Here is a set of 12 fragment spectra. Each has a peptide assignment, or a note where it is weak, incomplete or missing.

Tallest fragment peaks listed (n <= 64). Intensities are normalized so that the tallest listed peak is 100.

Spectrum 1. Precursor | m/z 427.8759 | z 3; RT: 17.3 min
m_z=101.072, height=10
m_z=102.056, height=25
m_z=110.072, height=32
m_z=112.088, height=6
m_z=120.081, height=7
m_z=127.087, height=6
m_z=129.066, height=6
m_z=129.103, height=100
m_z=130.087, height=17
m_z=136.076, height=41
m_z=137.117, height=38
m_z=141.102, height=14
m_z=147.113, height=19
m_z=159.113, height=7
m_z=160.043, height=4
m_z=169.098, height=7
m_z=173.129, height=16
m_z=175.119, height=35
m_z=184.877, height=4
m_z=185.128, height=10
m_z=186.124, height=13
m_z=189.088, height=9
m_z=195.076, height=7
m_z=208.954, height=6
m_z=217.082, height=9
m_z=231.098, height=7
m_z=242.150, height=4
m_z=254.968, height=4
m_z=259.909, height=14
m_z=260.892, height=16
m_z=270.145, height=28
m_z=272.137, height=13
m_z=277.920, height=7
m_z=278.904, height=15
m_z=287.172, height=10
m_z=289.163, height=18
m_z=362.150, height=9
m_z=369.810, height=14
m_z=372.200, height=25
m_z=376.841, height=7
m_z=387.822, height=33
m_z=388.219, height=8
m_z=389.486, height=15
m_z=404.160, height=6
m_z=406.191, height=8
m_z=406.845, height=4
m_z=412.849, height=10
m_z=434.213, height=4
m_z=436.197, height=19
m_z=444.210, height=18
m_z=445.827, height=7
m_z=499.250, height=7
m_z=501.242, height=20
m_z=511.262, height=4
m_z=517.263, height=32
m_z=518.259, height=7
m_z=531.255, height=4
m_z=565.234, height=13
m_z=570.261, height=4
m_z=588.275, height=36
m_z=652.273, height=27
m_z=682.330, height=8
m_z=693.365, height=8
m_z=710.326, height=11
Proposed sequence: TK[+57.0215]TEISEM[+15.9949]NR, tentative; else [+57.0215]-TKTEISEM[+15.9949]NR, doubtful
Neutral mass: 1280.606 Da
What each peak is, assuming the first: imm. E = 102.056, imm. R-NH3 = 112.088, y1 = 175.119, b2-NH3 = 270.145, y2-NH3 = 272.137, b2 = 287.172, y2 = 289.163, y3-CH4SO = 372.200, b3 = 388.219, y3 = 436.197, b4-H2O = 499.250, y4-CH4SO = 501.242, b4 = 517.263, y5-CH4SO = 588.275, y5 = 652.273

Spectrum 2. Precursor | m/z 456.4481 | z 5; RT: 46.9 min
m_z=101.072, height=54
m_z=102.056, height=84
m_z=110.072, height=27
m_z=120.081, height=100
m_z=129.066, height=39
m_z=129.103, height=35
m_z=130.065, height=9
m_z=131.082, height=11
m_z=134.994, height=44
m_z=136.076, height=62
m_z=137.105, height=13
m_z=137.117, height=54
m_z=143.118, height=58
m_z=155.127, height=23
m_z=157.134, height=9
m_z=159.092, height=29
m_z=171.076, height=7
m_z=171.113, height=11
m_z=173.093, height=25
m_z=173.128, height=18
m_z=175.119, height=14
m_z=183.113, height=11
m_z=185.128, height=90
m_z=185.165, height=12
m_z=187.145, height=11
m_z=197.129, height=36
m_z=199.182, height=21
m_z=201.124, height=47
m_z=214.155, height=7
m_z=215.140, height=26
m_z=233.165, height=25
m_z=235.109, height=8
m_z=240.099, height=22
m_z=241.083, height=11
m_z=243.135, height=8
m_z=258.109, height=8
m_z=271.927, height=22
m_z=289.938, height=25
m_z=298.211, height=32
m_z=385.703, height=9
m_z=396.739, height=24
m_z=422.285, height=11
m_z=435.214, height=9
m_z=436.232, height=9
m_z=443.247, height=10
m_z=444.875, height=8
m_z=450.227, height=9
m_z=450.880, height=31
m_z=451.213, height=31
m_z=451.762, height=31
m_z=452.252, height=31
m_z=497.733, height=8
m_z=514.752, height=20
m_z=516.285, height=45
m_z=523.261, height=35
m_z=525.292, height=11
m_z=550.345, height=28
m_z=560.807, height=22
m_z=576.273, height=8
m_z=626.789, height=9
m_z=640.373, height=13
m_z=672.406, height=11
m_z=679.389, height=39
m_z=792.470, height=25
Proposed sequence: QK[+8.0142]HSQAVEELAEQLEQTK[+8.0142]R[+10.0083], fairly confident
Monoisotopic mass: 2277.1923 Da
Precursor error: +5.2 ppm
Share of listed intensity explained: 36%
Neutral mass: 2277.204 Da
What each peak is: a1 = 101.072, imm. E = 102.056, imm. H = 110.072, y1 = 185.128, b7-NH3^2+ = 385.703, y6^2+ = 396.739, y3 = 422.285, b8-NH3^2+ = 450.227, y7-H2O^2+ = 451.762, y7-NH3^2+ = 452.252, b9-NH3^2+ = 514.752, y8-H2O^2+ = 516.285, b9^2+ = 523.261, y8^2+ = 525.292, y4 = 550.345, y9^2+ = 560.807, y5 = 679.389, y6 = 792.470

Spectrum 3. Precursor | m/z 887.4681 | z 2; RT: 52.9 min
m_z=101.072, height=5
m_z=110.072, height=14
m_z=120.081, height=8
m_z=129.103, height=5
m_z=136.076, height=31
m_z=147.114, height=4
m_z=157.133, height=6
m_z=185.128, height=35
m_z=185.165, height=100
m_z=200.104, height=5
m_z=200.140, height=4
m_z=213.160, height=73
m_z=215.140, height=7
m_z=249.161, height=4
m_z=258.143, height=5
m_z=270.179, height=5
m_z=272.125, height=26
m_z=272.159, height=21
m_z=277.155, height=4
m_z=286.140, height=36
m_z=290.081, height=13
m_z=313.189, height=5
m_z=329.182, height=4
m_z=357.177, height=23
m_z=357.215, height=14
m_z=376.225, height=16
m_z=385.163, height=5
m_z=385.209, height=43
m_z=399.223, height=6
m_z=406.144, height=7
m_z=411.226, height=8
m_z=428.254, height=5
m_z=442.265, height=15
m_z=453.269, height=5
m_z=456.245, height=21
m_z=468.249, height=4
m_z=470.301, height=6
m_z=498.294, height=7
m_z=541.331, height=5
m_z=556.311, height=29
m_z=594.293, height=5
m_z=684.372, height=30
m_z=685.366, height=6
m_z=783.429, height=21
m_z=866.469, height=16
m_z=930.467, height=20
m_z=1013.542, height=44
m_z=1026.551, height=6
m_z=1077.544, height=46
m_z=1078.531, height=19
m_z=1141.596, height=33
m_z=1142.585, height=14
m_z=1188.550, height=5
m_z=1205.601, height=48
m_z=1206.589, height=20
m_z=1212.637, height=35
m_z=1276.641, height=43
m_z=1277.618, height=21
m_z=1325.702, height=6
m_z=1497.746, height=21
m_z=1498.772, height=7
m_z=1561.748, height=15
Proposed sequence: IVGDLAQFM[+15.9949]VQNGLSR[+10.0083], confident
Monoisotopic mass: 1772.9119 Da
Precursor error: +5.5 ppm
Share of listed intensity explained: 73%
Neutral mass: 1772.922 Da
What each peak is: imm. Q = 101.072, imm. F = 120.081, y1 = 185.128, a2 = 185.165, internal-AQ = 200.104, b2 = 213.160, internal-GLS = 258.143, b3 = 270.179, internal-VGD = 272.125, y2 = 272.159, internal-GDL = 286.140, internal-LAQ = 313.189, internal-GDLA = 357.177, a4 = 357.215, b4 = 385.209, y4 = 442.265, a5 = 470.301, b5 = 498.294, y5 = 556.311, y10-H2O^2+ = 594.293, y6 = 684.372, y7 = 783.429, y8-CH4SO = 866.469, y8 = 930.467, y9-CH4SO = 1013.542, y9 = 1077.544, y10-CH4SO = 1141.596, y10 = 1205.601, y11-CH4SO = 1212.637, y11 = 1276.641, y14 = 1561.748

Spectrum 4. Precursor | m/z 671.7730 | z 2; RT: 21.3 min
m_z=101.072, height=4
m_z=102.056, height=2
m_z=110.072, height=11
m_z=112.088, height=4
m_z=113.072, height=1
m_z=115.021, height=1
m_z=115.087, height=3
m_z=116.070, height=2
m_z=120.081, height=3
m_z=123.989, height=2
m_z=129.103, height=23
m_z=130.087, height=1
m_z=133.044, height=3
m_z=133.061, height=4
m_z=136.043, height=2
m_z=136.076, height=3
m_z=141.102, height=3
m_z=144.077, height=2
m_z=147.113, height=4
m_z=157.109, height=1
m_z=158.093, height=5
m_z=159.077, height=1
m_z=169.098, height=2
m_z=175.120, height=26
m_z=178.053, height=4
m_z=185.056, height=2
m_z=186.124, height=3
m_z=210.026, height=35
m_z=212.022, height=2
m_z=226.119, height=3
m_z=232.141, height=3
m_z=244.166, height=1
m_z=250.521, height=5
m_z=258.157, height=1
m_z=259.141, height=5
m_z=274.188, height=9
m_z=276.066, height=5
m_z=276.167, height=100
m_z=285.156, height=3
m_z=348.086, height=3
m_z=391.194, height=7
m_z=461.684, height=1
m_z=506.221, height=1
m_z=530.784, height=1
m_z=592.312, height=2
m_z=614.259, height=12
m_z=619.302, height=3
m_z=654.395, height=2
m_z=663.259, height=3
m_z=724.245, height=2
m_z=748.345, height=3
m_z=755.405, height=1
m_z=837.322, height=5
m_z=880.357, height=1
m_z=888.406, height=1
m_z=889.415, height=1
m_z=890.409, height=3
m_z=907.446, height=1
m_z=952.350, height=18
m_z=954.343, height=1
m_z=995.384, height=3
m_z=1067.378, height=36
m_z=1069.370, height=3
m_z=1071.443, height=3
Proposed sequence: DC[+57.0215]M[+31.9898]RELDDTR, fairly confident
Monoisotopic mass: 1341.5289 Da
Precursor error: +1.9 ppm
Share of listed intensity explained: 58%
Neutral mass: 1341.531 Da
What each peak is: imm. E = 102.056, imm. R-NH3 = 112.088, imm. C(cam) = 133.044, y1-H2O = 157.109, y1-NH3 = 158.093, y1 = 175.120, y2-H2O = 258.157, y2-NH3 = 259.141, b2 = 276.066, y2 = 276.167, y3 = 391.194, y4 = 506.221, y9^2+ = 614.259, y5 = 619.302, parent-NH3^2+ = 663.259, b5 = 724.245, y6 = 748.345, b6 = 837.322, b7 = 952.350, b8 = 1067.378

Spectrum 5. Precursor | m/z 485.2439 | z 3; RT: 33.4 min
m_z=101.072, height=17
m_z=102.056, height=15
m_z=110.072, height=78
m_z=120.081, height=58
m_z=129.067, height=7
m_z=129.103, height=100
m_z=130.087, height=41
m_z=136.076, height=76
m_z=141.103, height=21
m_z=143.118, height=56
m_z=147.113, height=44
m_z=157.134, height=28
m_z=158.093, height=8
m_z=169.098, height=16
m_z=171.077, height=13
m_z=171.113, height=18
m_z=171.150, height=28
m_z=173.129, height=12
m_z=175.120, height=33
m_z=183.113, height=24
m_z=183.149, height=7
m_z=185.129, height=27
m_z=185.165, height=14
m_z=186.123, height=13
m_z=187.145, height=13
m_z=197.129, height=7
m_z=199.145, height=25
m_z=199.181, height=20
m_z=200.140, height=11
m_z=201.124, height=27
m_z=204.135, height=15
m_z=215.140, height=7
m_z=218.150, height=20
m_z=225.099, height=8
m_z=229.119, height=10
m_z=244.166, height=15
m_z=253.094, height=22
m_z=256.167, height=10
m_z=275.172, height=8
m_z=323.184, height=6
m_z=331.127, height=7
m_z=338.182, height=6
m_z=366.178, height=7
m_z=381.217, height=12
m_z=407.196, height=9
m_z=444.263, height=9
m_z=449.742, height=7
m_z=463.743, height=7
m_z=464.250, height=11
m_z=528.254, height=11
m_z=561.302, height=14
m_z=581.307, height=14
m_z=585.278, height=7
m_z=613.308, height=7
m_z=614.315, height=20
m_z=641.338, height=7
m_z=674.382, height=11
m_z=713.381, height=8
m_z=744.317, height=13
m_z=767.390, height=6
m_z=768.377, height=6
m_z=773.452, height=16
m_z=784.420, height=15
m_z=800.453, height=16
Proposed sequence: LDHK[+57.0215]FDLM[+15.9949]YAK, tentative; else LDHKFD[+57.0215]LM[+15.9949]YAK, doubtful; else LDH[+57.0215]KFDLM[+15.9949]YAK, doubtful
Neutral mass: 1452.710 Da
What each peak is, assuming the first: imm. H = 110.072, imm. F = 120.081, y1-H2O = 129.103, y1-NH3 = 130.087, imm. Y = 136.076, y1 = 147.113, y2-H2O = 200.140, a2 = 201.124, y2 = 218.150, b2 = 229.119, a3 = 338.182, b3 = 366.178, y3 = 381.217, b6^2+ = 407.196, b7^2+ = 463.743, y4-CH4SO = 464.250, y4 = 528.254, internal-K[+57.0215]FDL = 561.302, y9-CH4SO^2+ = 581.307, internal-DHK[+57.0215]F = 585.278, y9^2+ = 613.308, y5 = 641.338

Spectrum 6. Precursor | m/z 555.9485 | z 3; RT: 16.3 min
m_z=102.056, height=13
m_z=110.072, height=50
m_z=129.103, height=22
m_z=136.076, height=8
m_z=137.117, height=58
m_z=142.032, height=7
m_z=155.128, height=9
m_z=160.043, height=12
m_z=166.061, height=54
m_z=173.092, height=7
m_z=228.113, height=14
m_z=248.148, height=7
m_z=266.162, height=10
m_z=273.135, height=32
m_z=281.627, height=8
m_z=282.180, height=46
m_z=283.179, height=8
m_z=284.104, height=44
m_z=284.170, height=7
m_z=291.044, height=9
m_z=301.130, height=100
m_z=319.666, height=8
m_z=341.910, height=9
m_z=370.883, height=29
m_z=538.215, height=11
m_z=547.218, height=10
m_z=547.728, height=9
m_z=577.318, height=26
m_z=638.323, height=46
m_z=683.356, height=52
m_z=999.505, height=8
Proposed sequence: YHPDK[+8.0142]NK[+8.0142]EPGAEEK[+8.0142], fairly confident
Monoisotopic mass: 1664.8220 Da
Precursor error: +1.0 ppm
Share of listed intensity explained: 58%
Neutral mass: 1664.824 Da
What each peak is: imm. E = 102.056, imm. H = 110.072, imm. Y = 136.076, y1-H2O = 137.117, y1 = 155.128, y2-H2O = 266.162, a2 = 273.135, y2 = 284.170, b2 = 301.130, y6^2+ = 319.666, y10^2+ = 577.318, y6 = 638.323, y12^2+ = 683.356, y9-H2O = 999.505

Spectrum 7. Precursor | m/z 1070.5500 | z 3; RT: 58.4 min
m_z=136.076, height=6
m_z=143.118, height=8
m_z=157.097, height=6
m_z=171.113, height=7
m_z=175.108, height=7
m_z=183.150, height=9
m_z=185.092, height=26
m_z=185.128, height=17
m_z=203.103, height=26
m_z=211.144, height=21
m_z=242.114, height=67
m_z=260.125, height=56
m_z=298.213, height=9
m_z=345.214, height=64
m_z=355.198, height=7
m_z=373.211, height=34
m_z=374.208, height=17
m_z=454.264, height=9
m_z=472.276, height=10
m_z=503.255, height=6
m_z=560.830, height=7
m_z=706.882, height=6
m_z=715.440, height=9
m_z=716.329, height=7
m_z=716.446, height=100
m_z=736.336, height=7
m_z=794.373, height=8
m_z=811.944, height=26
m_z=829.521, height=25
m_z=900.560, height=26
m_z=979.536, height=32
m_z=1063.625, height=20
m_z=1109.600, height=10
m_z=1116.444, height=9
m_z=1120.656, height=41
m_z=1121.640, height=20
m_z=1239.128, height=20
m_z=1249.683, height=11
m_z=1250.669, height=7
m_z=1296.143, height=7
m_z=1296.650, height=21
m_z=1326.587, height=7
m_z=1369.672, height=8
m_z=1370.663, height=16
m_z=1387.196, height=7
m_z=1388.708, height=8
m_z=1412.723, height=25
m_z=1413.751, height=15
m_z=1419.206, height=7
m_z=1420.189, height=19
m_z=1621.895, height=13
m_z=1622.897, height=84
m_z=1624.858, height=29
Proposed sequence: TTGIVM[+15.9949]DSGDGVTHTVPIYEGYALPHAILR[+10.0083], confident
Monoisotopic mass: 3208.6102 Da
Precursor error: +5.6 ppm
Share of listed intensity explained: 76%
Neutral mass: 3208.628 Da
What each peak is: imm. Y = 136.076, internal-GI-CO = 143.118, internal-GV = 157.097, internal-GI = 171.113, a2 = 175.108, internal-PI-CO = 183.150, b2-H2O = 185.092, y1 = 185.128, b2 = 203.103, internal-PI = 211.144, b3-H2O = 242.114, b3 = 260.125, y2 = 298.213, a4 = 345.214, b4-H2O = 355.198, b4 = 373.211, internal-PIY = 374.208, b5-H2O = 454.264, b5 = 472.276, internal-PIYE = 503.255, y10^2+ = 560.830, y12^2+ = 706.882, b7-H2O = 716.329, y6 = 716.446, b16^2+ = 794.373, y14^2+ = 811.944, y7 = 829.521, y8 = 900.560, y9 = 1063.625, y10 = 1120.656, y11 = 1249.683, b25^2+ = 1296.143, b25^2+ 13C = 1296.650, y25^2+ = 1369.672, y26^2+ = 1419.206, y14 = 1622.897

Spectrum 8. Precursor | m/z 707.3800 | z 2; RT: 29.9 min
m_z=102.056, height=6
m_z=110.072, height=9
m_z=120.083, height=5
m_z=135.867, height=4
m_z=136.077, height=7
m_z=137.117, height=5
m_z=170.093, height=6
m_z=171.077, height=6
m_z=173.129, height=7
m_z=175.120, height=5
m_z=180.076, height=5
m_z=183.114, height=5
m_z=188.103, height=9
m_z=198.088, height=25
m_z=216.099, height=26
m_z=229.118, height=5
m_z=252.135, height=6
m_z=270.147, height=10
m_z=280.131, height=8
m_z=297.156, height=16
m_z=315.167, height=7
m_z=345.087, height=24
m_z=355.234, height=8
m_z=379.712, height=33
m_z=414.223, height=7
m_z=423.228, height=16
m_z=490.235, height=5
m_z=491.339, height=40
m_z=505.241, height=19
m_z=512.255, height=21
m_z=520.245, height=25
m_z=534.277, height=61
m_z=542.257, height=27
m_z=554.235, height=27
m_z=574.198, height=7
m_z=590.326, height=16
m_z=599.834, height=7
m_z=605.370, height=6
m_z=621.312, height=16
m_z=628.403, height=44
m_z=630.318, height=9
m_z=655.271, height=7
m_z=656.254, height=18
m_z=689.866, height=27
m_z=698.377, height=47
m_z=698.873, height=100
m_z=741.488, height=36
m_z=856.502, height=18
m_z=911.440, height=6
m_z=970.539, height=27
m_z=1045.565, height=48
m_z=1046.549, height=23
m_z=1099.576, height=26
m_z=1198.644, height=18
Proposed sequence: QSVENDIHGLR[+10.0083]K[+8.0142], fairly confident
Monoisotopic mass: 1412.7491 Da
Precursor error: -2.6 ppm
Share of listed intensity explained: 52%
Neutral mass: 1412.745 Da
What each peak is: imm. E = 102.056, imm. H = 110.072, y1-H2O = 137.117, a2 = 188.103, b2-H2O = 198.088, b2 = 216.099, internal-VE = 229.118, b3-H2O = 297.156, b3 = 315.167, y4 = 491.339, y10^2+ = 599.834, b11-H2O^2+ = 621.312, y5 = 628.403, b11^2+ = 630.318, b6-H2O = 655.271, b6-NH3 = 656.254, parent-H2O^2+ = 698.377, parent-NH3^2+ = 698.873, y6 = 741.488, y7 = 856.502, y8 = 970.539, y9 = 1099.576, y10 = 1198.644

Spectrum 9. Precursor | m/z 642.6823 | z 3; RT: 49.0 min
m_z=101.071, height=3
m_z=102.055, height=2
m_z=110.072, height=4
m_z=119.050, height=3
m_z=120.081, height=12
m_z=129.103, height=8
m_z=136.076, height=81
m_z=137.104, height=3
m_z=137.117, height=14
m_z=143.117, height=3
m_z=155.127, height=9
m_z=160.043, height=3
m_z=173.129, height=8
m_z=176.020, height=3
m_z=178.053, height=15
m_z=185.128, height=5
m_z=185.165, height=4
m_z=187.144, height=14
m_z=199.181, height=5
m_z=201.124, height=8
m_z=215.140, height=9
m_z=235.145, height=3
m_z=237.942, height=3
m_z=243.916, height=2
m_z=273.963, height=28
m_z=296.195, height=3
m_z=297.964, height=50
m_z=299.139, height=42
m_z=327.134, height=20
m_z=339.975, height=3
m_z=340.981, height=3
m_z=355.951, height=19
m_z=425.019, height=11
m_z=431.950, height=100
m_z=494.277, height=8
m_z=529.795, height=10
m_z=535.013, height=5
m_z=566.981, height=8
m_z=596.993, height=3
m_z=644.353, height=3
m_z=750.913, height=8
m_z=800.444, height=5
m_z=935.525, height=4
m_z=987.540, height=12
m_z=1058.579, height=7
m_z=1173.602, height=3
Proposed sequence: YYVTIIDAPGHR[+10.0083]DFIK[+8.0142], fairly confident
Monoisotopic mass: 1925.0166 Da
Precursor error: +4.4 ppm
Share of listed intensity explained: 41%
Neutral mass: 1925.025 Da
What each peak is: imm. H = 110.072, imm. F = 120.081, imm. Y = 136.076, y1-H2O = 137.117, y1 = 155.127, a2 = 299.139, b2 = 327.134, y8^2+ = 494.277, y9^2+ = 529.795, y13^2+ = 750.913, y14^2+ = 800.444, y8 = 987.540, y9 = 1058.579, y10 = 1173.602

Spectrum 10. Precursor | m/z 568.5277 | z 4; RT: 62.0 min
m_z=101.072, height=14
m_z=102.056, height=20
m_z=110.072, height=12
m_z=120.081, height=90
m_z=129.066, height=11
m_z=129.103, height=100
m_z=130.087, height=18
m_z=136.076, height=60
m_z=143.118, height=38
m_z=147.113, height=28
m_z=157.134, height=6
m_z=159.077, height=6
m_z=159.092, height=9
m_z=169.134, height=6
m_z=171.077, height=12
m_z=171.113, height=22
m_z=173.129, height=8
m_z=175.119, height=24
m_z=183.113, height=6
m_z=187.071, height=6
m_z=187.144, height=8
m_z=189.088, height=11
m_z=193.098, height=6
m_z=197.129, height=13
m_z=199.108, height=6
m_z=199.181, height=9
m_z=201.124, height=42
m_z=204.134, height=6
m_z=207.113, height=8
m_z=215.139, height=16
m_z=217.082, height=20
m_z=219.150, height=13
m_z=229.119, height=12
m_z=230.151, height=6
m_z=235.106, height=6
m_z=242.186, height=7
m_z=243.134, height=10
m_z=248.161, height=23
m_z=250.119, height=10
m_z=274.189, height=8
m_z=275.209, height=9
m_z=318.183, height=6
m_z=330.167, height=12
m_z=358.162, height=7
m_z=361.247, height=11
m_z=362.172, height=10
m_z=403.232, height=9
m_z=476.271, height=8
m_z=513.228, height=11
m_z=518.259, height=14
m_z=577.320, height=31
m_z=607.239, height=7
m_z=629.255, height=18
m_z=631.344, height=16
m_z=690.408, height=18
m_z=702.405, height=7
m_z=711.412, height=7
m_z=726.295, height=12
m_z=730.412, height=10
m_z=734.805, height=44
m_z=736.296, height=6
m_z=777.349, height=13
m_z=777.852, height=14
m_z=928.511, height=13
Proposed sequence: KIWC[+57.0215]FGPDGTGPNILTDITK with a calcium ion in place of two protons (+37.947 Da); the site is not settled, tentative
Neutral mass: 2270.082 Da
What each peak is: imm. F = 120.081, y1-H2O = 129.103, y1-NH3 = 130.087, y1 = 147.113, imm. W = 159.092, y2-H2O = 230.151, b2 = 242.186, y2 = 248.161, internal-LTD = 330.167, y3 = 361.247, y4 = 476.271, y5 = 577.320, b11^2+ = 629.255, y6 = 690.408, b13-NH3^2+ = 726.295, b13^2+ = 734.805

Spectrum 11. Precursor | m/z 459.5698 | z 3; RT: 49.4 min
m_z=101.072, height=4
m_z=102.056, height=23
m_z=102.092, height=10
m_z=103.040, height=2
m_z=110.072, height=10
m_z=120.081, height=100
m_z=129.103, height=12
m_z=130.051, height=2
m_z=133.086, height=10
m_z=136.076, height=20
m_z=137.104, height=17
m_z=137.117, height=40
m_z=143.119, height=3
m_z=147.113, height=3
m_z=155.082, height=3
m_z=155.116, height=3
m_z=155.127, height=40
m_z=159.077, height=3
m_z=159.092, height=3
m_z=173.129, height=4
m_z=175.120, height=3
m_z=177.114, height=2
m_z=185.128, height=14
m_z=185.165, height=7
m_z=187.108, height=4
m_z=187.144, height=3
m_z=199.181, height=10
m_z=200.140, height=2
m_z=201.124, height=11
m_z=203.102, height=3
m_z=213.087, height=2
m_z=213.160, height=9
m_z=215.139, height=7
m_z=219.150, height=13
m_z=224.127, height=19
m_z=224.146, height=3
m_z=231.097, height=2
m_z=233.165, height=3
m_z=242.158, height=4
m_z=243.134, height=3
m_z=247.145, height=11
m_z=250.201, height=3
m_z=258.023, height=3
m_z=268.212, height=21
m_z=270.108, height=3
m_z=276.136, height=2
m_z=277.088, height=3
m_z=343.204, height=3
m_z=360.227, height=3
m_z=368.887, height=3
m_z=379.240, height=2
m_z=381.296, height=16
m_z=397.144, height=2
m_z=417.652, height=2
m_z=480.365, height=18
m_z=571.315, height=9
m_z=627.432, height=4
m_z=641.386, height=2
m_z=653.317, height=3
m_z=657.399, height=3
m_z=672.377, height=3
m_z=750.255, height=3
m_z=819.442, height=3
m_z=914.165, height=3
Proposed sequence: TEM[+15.9949]ENEFVLIK[+8.0142], confident
Monoisotopic mass: 1375.6785 Da
Precursor error: +6.6 ppm
Share of listed intensity explained: 49%
Neutral mass: 1375.688 Da
What each peak is: imm. E = 102.056, imm. F = 120.081, y1-H2O = 137.117, y1 = 155.127, a2 = 203.102, b2-H2O = 213.087, b2 = 231.097, y2-H2O = 250.201, y2 = 268.212, internal-FVL = 360.227, y3 = 381.296, y4 = 480.365, y5 = 627.432, b6 = 750.255

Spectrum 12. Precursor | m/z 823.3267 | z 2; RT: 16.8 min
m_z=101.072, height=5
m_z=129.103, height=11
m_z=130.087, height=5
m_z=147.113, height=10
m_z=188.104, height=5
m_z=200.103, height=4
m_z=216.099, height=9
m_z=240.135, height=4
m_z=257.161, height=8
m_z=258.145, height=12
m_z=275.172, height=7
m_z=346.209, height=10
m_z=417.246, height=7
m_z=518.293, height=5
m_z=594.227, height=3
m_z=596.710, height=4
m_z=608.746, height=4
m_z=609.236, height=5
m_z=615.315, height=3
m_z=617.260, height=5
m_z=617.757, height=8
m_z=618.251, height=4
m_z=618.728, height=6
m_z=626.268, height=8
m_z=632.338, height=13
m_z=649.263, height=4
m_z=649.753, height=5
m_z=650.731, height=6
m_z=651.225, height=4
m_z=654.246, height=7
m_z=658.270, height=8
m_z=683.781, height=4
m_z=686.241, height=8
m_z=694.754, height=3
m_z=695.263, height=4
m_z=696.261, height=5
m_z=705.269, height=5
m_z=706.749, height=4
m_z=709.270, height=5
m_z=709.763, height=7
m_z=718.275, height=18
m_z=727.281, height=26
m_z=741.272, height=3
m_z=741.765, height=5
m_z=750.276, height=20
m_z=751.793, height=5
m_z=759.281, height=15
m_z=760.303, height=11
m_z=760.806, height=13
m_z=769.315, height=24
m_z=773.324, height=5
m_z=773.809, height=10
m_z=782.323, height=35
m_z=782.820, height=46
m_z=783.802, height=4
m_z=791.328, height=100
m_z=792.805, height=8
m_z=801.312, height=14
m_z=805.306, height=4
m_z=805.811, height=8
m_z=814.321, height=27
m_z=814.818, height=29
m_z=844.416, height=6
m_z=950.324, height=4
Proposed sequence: NTDQASM[+15.9949]PDNTAAQK with a calcium ion in place of two protons (+37.947 Da); the site is not settled, fairly confident
Neutral mass: 1644.639 Da
What each peak is: imm. Q = 101.072, y1-H2O = 129.103, y1-NH3 = 130.087, y1 = 147.113, a2 = 188.104, b2 = 216.099, y2-H2O = 257.161, y2-NH3 = 258.145, y2 = 275.172, y3 = 346.209, y4 = 417.246, y5 = 518.293, y6-NH3 = 615.315, b6 = 617.260, y12-CH4SO^2+ = 626.268, y6 = 632.338, y12-H2O^2+ = 649.263, y12-NH3^2+ = 649.753, y12^2+ = 658.270, parent-CH4SO^2+ = 791.328, parent-H2O^2+ = 814.321, parent-NH3^2+ = 814.818, b9-CH4SO = 950.324

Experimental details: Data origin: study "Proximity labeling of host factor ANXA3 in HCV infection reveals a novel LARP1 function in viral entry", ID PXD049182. Digestion: trypsin. Precursors were fragmented using HCD; instrument: Q Exactive.